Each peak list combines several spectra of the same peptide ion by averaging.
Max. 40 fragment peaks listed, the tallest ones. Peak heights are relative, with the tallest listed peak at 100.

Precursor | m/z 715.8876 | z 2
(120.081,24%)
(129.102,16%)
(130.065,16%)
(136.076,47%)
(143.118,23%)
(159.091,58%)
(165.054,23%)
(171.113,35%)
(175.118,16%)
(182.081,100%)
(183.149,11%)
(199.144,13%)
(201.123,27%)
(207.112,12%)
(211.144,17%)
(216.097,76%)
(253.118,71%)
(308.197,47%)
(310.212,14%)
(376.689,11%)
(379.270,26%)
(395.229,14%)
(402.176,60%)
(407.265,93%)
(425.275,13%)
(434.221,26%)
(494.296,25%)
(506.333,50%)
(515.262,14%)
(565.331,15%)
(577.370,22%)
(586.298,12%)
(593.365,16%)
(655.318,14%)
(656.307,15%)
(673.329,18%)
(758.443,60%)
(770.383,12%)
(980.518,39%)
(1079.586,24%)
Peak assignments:
182.081,y1 +Y
253.118,y2 +A
758.443,y7
216.097,b2 +TN
402.176,b3 +W
515.262,b4 +L
586.298,b5 +A
673.329,b6 +S
770.383,b7 +P
980.518,b9 +PL
1079.586,b10 +V
655.318,b6-H2O
656.307,b6-NH3
143.118,VA-CO internal
171.113,VA internal
183.149,PL-CO internal
199.144,VV internal
211.144,PL internal
308.197,PPL internal
310.212,PLV internal
395.229,SPPL internal
407.265,PPLV internal
506.333,PPLVV internal
577.370,PPLVVA internal
136.076,immonium Y
159.091,immonium W
Peptide matches: {"TNWLASPPLVVAY": 0.99}
Mods: none; Chemical formula: C69H103N15O18; Monoisotopic mass: 1429.7606 Da; Source protein: Aconitate hydratase A (acnA, P25516); Protein's organism: Escherichia coli; Residues whose order the peaks leave open: T1-N2, P8-L9

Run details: organism=Escherichia coli. The method of fragmentation was HCD.